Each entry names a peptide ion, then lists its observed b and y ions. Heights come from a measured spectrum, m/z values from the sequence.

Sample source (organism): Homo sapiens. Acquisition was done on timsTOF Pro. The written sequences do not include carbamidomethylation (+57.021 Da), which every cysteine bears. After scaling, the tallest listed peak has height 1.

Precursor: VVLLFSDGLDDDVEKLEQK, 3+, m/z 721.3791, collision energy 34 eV
> 199.144 Th / 0.254 (b2)
> 275.171 Th / 0.341 (y2)
> 312.228 Th / 0.424 (b3)
> 404.214 Th / 0.211 (y3)
> 425.312 Th / 0.229 (b4)
> 494.769 Th / 0.124 (y8 2+)
> 517.298 Th / 0.300 (y4)
> 572.381 Th / 0.167 (b5)
> 609.796 Th / 0.272 (y10 2+)
> 645.393 Th / 0.300 (y5)
> 694.849 Th / 0.409 (y12 2+)
> 752.362 Th / 0.201 (y13 2+)
> 774.436 Th / 0.081 (y6)
> 774.440 Th / 0.180 (b7)
> 795.878 Th / 0.294 (y14 2+)
> 869.413 Th / 1.000 (y15 2+)
> 873.504 Th / 0.146 (y7)
> 925.955 Th / 0.381 (y16 2+)
> 982.497 Th / 0.406 (y17 2+)
> 988.531 Th / 0.121 (y8)
> 1103.558 Th / 0.031 (y9)
> 1218.585 Th / 0.037 (y10)

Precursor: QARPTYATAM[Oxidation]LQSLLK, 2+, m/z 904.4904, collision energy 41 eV
> 260.197 Th / 0.553 (y2)
> 356.204 Th / 1.000 (b3)
> 373.281 Th / 0.487 (y3)
> 453.257 Th / 0.684 (b4)
> 460.313 Th / 0.645 (y4)
> 701.456 Th / 0.184 (y6)
> 717.368 Th / 0.724 (b6)
> 788.405 Th / 0.145 (b7)
> 889.453 Th / 0.645 (b8)
> 960.490 Th / 0.421 (b9)
> 1107.525 Th / 0.303 (b10)
> 1220.609 Th / 0.829 (b11)
> 1548.784 Th / 0.276 (b14)

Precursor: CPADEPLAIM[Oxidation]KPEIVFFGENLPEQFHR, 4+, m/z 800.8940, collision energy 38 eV
> 312.178 Th / 0.248 (y2)
> 407.204 Th / 0.548 (y6 2+)
> 444.155 Th / 0.401 (b4)
> 573.197 Th / 0.159 (b5)
> 587.305 Th / 0.427 (y4)
> 716.347 Th / 0.223 (y5)
> 783.334 Th / 0.592 (b7)
> 791.386 Th / 0.064 (b14 2+)
> 813.400 Th / 1.000 (y6)
> 840.920 Th / 0.363 (b15 2+)
> 854.371 Th / 0.376 (b8)
> 926.484 Th / 0.312 (y7)
> 967.455 Th / 0.134 (b9)
> 1040.527 Th / 0.159 (y8)
> 1307.632 Th / 0.064 (b23 2+)

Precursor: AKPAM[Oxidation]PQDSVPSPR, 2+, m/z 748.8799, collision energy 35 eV
> 272.172 Th / 0.143 (y2)
> 456.257 Th / 0.943 (y4)
> 515.265 Th / 0.929 (b5)
> 642.357 Th / 1.000 (y6)
> 740.376 Th / 0.800 (b7)
> 757.384 Th / 0.186 (y7)
> 855.403 Th / 0.571 (b8)
> 982.495 Th / 0.529 (y9)
> 1041.503 Th / 0.700 (b10)
> 1129.531 Th / 0.586 (y10)
> 1200.568 Th / 0.571 (y11)

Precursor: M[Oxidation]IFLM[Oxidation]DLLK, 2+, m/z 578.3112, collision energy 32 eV
> 260.197 Th / 0.408 (y2)
> 261.127 Th / 0.771 (b2)
> 373.281 Th / 0.207 (y3)
> 408.195 Th / 0.458 (b3)
> 488.308 Th / 0.302 (y4)
> 521.279 Th / 0.324 (b4)
> 635.343 Th / 0.246 (y5)
> 748.427 Th / 0.833 (y6)
> 783.342 Th / 0.430 (b6)
> 895.496 Th / 1.000 (y7)
> 896.426 Th / 0.073 (b7)
> 1008.580 Th / 0.134 (y8)

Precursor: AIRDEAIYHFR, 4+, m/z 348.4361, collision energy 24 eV
> 322.187 Th / 0.616 (y2)
> 368.200 Th / 0.269 (y5 2+)
> 385.214 Th / 0.241 (b7 2+)
> 456.257 Th / 0.176 (b4)
> 459.246 Th / 1.000 (y3)
> 585.299 Th / 0.306 (b5)
> 622.310 Th / 0.347 (y4)
> 735.394 Th / 0.227 (y5)
> 806.431 Th / 0.329 (y6)

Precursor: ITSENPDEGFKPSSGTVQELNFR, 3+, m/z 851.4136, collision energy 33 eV
> 215.139 Th / 0.937 (b2)
> 302.171 Th / 0.189 (b3)
> 322.187 Th / 0.336 (y2)
> 431.214 Th / 0.455 (b4)
> 436.230 Th / 0.636 (y3)
> 545.257 Th / 0.734 (b5)
> 549.314 Th / 0.455 (y4)
> 609.786 Th / 0.497 (b11 2+)
> 667.839 Th / 0.273 (y12 2+)
> 678.357 Th / 0.427 (y5)
> 731.886 Th / 0.623 (y13 2+)
> 745.344 Th / 0.427 (b14 2+)
> 757.336 Th / 0.357 (b7)
> 806.416 Th / 0.315 (y6)
> 833.931 Th / 0.602 (y15 2+)
> 873.913 Th / 0.469 (b17 2+)
> 898.452 Th / 0.441 (y16 2+)
> 905.484 Th / 0.140 (y7)
> 955.966 Th / 0.280 (y17 2+)
> 1004.492 Th / 0.888 (y18 2+)
> 1061.514 Th / 0.455 (y19 2+)
> 1090.469 Th / 0.084 (b10)
> 1126.035 Th / 0.259 (y20 2+)
> 1169.551 Th / 1.000 (y21 2+)
> 1218.564 Th / 0.217 (b11)
> 1220.075 Th / 0.336 (y22 2+)
> 1237.617 Th / 0.203 (y11)
> 1334.670 Th / 0.364 (y12)

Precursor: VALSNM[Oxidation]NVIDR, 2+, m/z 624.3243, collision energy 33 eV
> 284.197 Th / 0.230 (b3)
> 290.146 Th / 0.923 (y2)
> 371.229 Th / 0.171 (b4)
> 403.230 Th / 1.000 (y3)
> 502.298 Th / 0.432 (y4)
> 616.341 Th / 0.482 (y5)
> 632.307 Th / 0.063 (b6)
> 746.350 Th / 0.054 (b7)
> 763.377 Th / 0.482 (y6)
> 845.419 Th / 0.270 (b8)
> 877.420 Th / 0.455 (y7)
> 964.452 Th / 0.775 (y8)
> 1077.536 Th / 0.243 (y9)
> 1148.573 Th / 0.176 (y10)

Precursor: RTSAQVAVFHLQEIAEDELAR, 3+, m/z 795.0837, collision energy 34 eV
> 258.156 Th / 0.864 (b2)
> 407.233 Th / 0.852 (b8 2+)
> 544.284 Th / 0.642 (b5)
> 549.296 Th / 0.827 (b10 2+)
> 587.291 Th / 0.704 (y10 2+)
> 603.310 Th / 0.691 (y5)
> 605.838 Th / 0.802 (b11 2+)
> 643.352 Th / 0.444 (b6)
> 669.867 Th / 0.617 (b12 2+)
> 712.362 Th / 0.593 (y12 2+)
> 714.389 Th / 0.259 (b7)
> 732.352 Th / 0.321 (y6)
> 734.389 Th / 0.729 (b13 2+)
> 785.897 Th / 0.531 (y13 2+)
> 790.931 Th / 0.926 (b14 2+)
> 803.389 Th / 0.617 (y7)
> 813.458 Th / 0.247 (b8)
> 826.449 Th / 0.346 (b15 2+)
> 890.971 Th / 0.457 (b16 2+)
> 916.473 Th / 0.839 (y8)
> 920.484 Th / 0.753 (y16 2+)
> 960.526 Th / 0.593 (b9)
> 1013.005 Th / 0.531 (b18 2+)
> 1045.516 Th / 0.679 (y9)
> 1063.547 Th / 0.889 (y19 2+)
> 1097.585 Th / 0.123 (b10)
> 1105.066 Th / 0.123 (b20 2+)
> 1114.071 Th / 0.864 (y20 2+)
> 1173.575 Th / 0.432 (y10)
> 1286.659 Th / 1.000 (y11)
> 1423.718 Th / 0.161 (y12)